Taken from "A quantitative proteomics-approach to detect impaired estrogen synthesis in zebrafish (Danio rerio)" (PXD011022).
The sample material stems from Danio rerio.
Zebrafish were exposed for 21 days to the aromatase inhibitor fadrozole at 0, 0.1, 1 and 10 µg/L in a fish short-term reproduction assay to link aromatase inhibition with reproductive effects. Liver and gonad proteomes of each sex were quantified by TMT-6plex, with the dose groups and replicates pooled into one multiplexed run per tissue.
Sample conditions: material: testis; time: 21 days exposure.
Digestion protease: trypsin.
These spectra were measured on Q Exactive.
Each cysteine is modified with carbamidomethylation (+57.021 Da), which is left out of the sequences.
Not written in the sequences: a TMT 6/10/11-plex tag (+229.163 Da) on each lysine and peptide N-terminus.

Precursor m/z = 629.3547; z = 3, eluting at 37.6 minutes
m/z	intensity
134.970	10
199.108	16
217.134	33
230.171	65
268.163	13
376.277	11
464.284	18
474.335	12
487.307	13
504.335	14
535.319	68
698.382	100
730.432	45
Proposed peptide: PHAYPFLTPEQK
Posterior probability: 99%
Calculated monoisotopic mass: 1885.0504 Da
Matched intensity: 87%
Cleavages seen: 6 of 11
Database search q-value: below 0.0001
Protein match: Fructose-bisphosphate aldolase (aldoaa, Q803Q7)
Protein positions: 2-13
Observed mass: 1885.042 Da
Order not fixed by the main ion series: P1-H2, P5-T8, P9-E10
Ions assigned:
y1 376.28
y2 504.34
y4 730.43
b2 464.28
b3 535.32
b3++ 268.16
b4 698.38
y2-NH3 487.31
internal TP 199.11
intact tag 230.17